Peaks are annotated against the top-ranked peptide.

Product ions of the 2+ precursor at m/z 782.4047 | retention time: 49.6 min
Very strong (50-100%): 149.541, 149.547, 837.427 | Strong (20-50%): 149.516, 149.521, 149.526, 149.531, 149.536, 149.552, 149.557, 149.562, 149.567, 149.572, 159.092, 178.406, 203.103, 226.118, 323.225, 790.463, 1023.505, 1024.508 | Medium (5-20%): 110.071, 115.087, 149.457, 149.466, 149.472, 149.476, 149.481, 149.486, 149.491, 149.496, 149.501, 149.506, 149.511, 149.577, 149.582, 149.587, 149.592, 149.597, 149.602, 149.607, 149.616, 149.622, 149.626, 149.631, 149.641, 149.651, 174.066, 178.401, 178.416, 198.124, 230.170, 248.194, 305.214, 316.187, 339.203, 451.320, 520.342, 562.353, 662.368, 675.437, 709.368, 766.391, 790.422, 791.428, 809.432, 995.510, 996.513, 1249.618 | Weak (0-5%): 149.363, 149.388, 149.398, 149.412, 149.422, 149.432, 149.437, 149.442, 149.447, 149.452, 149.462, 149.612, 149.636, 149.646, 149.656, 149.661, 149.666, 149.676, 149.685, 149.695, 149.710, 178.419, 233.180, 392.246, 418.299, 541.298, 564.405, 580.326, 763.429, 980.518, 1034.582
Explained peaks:
837.427 b6
203.103 y2
1023.505 b7
159.092 imm. W
766.391 b5
995.510 a7
809.432 a6
305.214 tag ion
316.187 y3
709.368 b4
541.298 y5
392.246 b1
580.326 b3
Potential peptides:
1) (tmtpro)-STSEGAWPQLPS	60%

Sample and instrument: The sample material stems from Homo sapiens. Sample conditions: strain: HCT116; material: cell lysate; extract: soluble fraction after 48-58 °C heat gradient; multiplexed treatments: water control, O-acetyl-ADP-ribose, ADP-ribose, nicotinamide, NAD, AMP (1 mM each). For digestion, trypsin was used. Fragmentation by HCD; spectra measured on Orbitrap Fusion Lumos.